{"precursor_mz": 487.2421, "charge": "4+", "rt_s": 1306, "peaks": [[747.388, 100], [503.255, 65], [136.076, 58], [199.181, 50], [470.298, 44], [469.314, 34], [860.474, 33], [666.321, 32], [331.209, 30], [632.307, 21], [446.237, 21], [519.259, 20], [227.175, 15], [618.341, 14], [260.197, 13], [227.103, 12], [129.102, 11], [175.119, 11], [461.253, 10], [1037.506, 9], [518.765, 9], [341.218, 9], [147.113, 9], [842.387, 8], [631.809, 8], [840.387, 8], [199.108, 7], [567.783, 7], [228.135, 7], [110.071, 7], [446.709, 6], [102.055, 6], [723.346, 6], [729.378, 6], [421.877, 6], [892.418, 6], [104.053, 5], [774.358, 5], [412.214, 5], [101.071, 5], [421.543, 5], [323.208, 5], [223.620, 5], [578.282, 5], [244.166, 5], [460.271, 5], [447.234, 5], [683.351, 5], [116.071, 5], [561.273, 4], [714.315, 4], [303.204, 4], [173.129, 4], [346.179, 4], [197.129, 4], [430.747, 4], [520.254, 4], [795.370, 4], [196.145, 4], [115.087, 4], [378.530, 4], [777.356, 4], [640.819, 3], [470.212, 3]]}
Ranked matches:
#1 QLVHFDKADPEYGN[Deamidated]GVR, probability 99%
Molecular formula: C86H128N24O28 | Error: +3.2 ppm | Explained intensity: 47% | From protein: catalase (Celly_3031, F0RDA6) | Taxon: Cellulophaga lytica | Order not shown by the fragments: Q1-V3, H4-D9, G15-V16
Interpreted peaks: 101.07 -> a1+, 102.06 -> imm(E), 110.07 -> imm(H), 136.08 -> imm(Y), 175.12 -> y1+, 199.11 -> PE-CO internal, 223.62 -> y4++, 227.10 -> PE internal, 323.21 -> b3-H2O+, 331.21 -> y3+, 341.22 -> b3+, 446.24 -> y4+, 446.71 -> y8++, 460.27 -> b4-H2O+, 461.25 -> b4-NH3+, 503.26 -> y5+, 518.77 -> b9-H2O++, 519.26 -> b9-NH3++, 567.78 -> b10-NH3++, 631.81 -> b11-H2O++, 632.31 -> b11-NH3++, 640.82 -> b11++, 666.32 -> y6+, 723.35 -> b6-NH3+, 777.36 -> y7-H2O+, 795.37 -> y7+, 892.42 -> y8+, 1037.51 -> b9-NH3+

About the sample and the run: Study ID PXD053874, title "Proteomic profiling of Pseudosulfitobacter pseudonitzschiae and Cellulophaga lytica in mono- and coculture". The study's record names Cellulophaga lytica and Pseudosulfitobacter pseudonitzschiae. Cells harvested from RMAR agar plates, lysed in SDS/DTT buffer by sonication, digested using protein aggregation capture on microparticles; nano-LC (nLC1000) Orbitrap Exploris 480 data-dependent MS/MS, label-free quantification with MaxQuant. Sample details: material: cells from agar colonies; medium: RMAR agar (1.2% agar). enzyme=trypsin. Precursors were fragmented using HCD; instrument: Orbitrap Exploris 480.